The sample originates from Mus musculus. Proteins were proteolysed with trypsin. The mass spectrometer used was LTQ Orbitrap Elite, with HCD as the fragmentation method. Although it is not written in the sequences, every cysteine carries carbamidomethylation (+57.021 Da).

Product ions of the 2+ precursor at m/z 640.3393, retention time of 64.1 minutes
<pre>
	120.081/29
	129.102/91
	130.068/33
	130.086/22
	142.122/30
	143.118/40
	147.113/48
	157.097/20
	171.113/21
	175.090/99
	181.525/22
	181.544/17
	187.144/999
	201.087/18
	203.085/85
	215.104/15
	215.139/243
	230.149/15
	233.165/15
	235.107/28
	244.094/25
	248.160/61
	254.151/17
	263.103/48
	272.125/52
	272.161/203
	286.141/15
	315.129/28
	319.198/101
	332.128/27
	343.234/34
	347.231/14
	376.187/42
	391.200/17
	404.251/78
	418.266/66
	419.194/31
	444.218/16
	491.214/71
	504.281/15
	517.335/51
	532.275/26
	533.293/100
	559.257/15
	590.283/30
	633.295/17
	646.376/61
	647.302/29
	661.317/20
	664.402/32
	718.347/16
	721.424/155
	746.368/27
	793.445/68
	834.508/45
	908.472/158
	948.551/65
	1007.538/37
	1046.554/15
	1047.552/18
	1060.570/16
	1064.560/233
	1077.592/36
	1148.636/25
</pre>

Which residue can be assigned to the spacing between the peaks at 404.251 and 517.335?
Peak-to-peak difference 113.084; matches leucine or isoleucine (L/I), residue mass 113.084.

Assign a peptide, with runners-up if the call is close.
MAENLGFLGSLK [99%]

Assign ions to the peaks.
y7	721.424
a2	175.090
y1-H2O	129.102
b2	203.085
y4	404.251
y9	948.551
y5	517.335
y1	147.113
y8	834.508
y10	1077.592
y6	664.402
imm F	120.081
internal AEN	315.129
b3	332.128
y11	1148.636
y1-NH3	130.086
y10-NH3	1060.570
b5	559.257
y3	347.231
Further peaks fit a co-eluting peptide: TLGVDFIDVATK (2+), giving b2 215.139, y2 248.160, b3 272.161, y3 319.198, y4 418.266, y5 533.293, y6 646.376, y7 793.445, y8 908.472, y9 1007.538, y10 1064.560